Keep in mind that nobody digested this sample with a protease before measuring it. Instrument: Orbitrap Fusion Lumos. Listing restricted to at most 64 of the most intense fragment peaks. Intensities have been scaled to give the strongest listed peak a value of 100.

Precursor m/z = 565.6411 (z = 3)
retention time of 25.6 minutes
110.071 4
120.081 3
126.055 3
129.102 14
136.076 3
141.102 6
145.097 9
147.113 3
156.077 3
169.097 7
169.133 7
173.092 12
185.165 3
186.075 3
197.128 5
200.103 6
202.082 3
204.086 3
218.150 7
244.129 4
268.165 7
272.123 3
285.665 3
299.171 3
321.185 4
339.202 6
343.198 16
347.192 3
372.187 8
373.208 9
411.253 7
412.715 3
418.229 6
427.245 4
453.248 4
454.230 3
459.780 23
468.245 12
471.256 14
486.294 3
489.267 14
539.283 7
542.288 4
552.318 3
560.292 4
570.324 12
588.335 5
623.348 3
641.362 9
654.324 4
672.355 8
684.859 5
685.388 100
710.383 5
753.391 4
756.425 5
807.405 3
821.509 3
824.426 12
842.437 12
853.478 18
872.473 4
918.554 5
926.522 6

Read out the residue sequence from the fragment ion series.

The neutral mass calculated from the precursor m/z 565.6411 and charge 3+ is 1693.901 Da.

Reading from the C-terminal end, the y series starts at water plus a proton (19.018):
y1 147.113: +128.095 = K
y2 218.150: +71.037 = A
y3 347.192: +129.042 = E
y4 418.229: +71.037 = A
y5 489.267: +71.038 = A
y6 588.335: +99.068 = V
y7 685.388: +97.053 = P
y8 756.425: +71.037 = A
y9 853.478: +97.053 = P
Last y -> MH+ (whole peptide): 841.43 = unidentified residues

b ions, from the N-terminus, starting at a proton (1.007):
b2 173.092: +172.085 = a gap, perhaps A + T
b3 244.129: +71.037 = A
b4 372.187: +128.058 = Q
b5 471.256: +99.069 = V
b6 570.324: +99.068 = V
b7 641.362: +71.038 = A
b9 842.437: +201.075 = a gap, perhaps N + S

These steps get as far as <gap 172.085>AQVVA<gap 201.075>PAPVAAEAK, leaving the gaps open.

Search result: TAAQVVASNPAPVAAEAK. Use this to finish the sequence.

The gap of 172.085 is TA, calculated 172.085.
The gap of 201.075 is SN, calculated 201.075.
The whole peptide comes to 1693.900 Da, against 1693.901 measured.

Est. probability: 99%
Peak labels: y(1) (147.113), y(2) (218.150), y(3) (347.192), y(4) (418.229), y(5) (489.267), y(6) (588.335), y(7) (685.388), y(7)++ (343.198), y(8) (756.425), y(9) (853.478), y(9)++ (427.245), b(2) (173.092), b(3) (244.129), b(4) (372.187), b(5) (471.256), b(6) (570.324), b(7) (641.362), b(9) (842.437), y(1)-H2O (129.102), y(6)-H2O++ (285.665), b(5)-H2O (453.248), b(5)-NH3 (454.230), b(6)-H2O (552.318), b(7)-H2O (623.348), b(8)-H2O (710.383), b(9)-H2O (824.426), a(2) (145.097), int. PA-CO (141.102), int. PA (169.097), int. PV-CO (169.133), int. PV (197.128), int. AQ (200.103), int. SN (202.082), int. APV (268.165), int. AAE (272.123), int. AQV (299.171), int. APVA (339.202), int. PVAAE (468.245), int. PVAAEA (539.283)